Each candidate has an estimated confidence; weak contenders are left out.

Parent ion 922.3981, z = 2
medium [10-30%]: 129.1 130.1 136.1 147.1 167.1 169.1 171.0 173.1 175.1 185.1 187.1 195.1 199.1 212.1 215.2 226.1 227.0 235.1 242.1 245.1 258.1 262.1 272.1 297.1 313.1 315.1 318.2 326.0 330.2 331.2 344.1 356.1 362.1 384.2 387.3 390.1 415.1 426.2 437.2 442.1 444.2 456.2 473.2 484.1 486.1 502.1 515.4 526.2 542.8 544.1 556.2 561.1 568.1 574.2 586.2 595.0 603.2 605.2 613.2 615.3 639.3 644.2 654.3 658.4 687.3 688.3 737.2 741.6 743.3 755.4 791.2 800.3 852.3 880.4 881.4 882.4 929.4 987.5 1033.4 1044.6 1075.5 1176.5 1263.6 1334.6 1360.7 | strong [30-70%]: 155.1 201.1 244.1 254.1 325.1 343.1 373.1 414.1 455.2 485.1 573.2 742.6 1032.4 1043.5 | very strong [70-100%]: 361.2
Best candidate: [Gln->pyro-Glu]-QDEQPGYNELNPDWR
Confidence: 99%
Runners-up: none in contention
Molecular formula: C80H110N22O29
Residues whose order the peaks leave open: Q1-D2, G6-Y7, P12-D13
Assignments:
136.1,Imm-Y
175.1,y1
199.1,a2
227.0,b2
343.1,y2-H2O
356.1,b3
361.2,y2
362.1,y2 isotope
484.1,b4
556.2,y4-NH3
573.2,y4
574.2,y4 isotope
687.3,y5
688.3,y5 isotope
800.3,y6
929.4,y7
1043.5,y8
1044.6,y8 isotope
1263.6,y10
1360.7,y11

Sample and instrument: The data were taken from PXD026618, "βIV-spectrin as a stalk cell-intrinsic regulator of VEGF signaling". The sample analysed here came from Mus musculus. Experimental condition: material: endothelial cells. Recorded on Orbitrap Fusion Lumos. Fragment masses are of low resolution, good to about 0.5 m/z.